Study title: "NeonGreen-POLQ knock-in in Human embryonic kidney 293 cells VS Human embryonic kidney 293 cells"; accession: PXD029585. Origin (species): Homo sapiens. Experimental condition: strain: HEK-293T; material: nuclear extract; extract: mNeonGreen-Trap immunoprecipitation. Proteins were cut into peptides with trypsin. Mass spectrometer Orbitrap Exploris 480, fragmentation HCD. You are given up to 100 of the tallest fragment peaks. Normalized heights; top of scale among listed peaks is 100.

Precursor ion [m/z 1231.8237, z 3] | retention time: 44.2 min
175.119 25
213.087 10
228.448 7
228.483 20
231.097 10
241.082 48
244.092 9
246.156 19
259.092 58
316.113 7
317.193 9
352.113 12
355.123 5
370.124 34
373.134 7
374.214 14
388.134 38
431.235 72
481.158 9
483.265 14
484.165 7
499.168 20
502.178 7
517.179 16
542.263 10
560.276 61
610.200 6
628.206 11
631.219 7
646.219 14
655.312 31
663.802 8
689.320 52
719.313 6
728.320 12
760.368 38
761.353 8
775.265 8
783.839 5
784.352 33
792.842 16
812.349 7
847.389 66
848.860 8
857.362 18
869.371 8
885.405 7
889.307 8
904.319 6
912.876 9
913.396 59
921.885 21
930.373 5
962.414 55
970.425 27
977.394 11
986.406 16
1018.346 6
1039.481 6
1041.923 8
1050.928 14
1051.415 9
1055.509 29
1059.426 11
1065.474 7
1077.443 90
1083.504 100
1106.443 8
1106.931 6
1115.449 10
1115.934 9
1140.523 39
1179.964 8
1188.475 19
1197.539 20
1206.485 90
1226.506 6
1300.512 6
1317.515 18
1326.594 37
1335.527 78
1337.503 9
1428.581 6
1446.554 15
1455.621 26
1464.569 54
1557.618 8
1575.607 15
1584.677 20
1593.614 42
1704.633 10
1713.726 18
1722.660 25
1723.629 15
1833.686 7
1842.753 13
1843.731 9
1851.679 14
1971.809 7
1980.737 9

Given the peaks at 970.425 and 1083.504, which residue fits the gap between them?
They sit 113.079 apart, and that matches leucine or isoleucine (L/I) (residue mass 113.084).

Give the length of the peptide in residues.
It contains 34 residues.

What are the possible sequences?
{"TPQRGDEEGLGGEEEEEEEEEEEDDSAEEGGAAR": "confident, 99%"}

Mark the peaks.
  175.119 y1
  246.156 y2
  317.193 y3
  374.214 y4
  431.235 y5
  560.276 y6
  689.320 y7
  847.389 y9
  962.414 y10
  1077.443 y11
  1206.485 y12
  1335.527 y13
  1464.569 y14
  1593.614 y15
  1722.660 y16
  1851.679 y17
  1980.737 y18
  483.265 b4
  655.312 b6
  784.352 b7
  913.396 b8
  970.425 b9
  1083.504 b10
  1140.523 b11
  1197.539 b12
  1326.594 b13
  663.802 b13++
  1455.621 b14
  728.320 b14++
  1584.677 b15
  792.842 b15++
  1713.726 b16
  857.362 b16++
  1842.753 b17
  921.885 b17++
  1971.809 b18
  986.406 b18++
  1050.928 b19++
  1115.449 b20++
  1179.964 b21++
  1059.426 y11-H2O
  1188.475 y12-H2O
  1317.515 y13-H2O
  1446.554 y14-H2O
  1575.607 y15-H2O
  1704.633 y16-H2O
  1833.686 y17-H2O
  719.313 b14-H2O++
  783.839 b15-H2O++
  912.876 b17-H2O++
  977.394 b18-H2O++
  1041.923 b19-H2O++
  1106.443 b20-H2O++
  1106.931 b20-NH3++
  885.405 a8
  1055.509 a10
  231.097 int(EE-CO)
  241.082 int(EE-H2O)
  244.092 int(GGE)
  259.092 int(EE)
  316.113 int(EEG)
  370.124 int(EEE-H2O)
  373.134 int(GGEE)
  388.134 int(EEE)
  517.179 int(EEEE)